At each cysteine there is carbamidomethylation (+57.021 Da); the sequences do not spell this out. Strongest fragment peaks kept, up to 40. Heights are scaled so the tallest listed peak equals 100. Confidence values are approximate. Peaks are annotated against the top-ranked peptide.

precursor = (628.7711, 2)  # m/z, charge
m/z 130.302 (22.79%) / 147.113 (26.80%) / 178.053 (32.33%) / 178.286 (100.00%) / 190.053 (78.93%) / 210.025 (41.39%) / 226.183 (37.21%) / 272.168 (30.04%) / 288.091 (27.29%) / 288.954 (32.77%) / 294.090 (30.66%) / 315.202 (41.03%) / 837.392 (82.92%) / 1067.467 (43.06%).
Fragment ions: y1 +K 147.113; y7 837.392; b1 +(ac)-M(ox) 190.053
Proposed sequence: (ac)-M(ox)ETPSEFTEK
Confidence: 90%
Elemental formula: C53H81N11O22S
Calculated monoisotopic mass: 1255.5278 Da
Precursor mass error: -0.1 ppm
Bond coverage: 3 of 9
Protein match: LD46502p (qkr58E-3, Q95TJ8)
Position in protein: 4-13
Organism: Drosophila melanogaster
Order taken from the database: E2-T3, P4-E9

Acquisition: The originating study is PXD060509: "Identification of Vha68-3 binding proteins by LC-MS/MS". Species of origin: Drosophila melanogaster. Experimental condition: strain: S2 cell line; material: cells; extract: anti-HA immunoprecipitate, in-gel digest. Digestion was done with trypsin. The peptides were measured on Orbitrap Fusion Lumos. These are deconvoluted peaks, so an ion of higher charge, the precursor included, can appear at its 1+ m/z.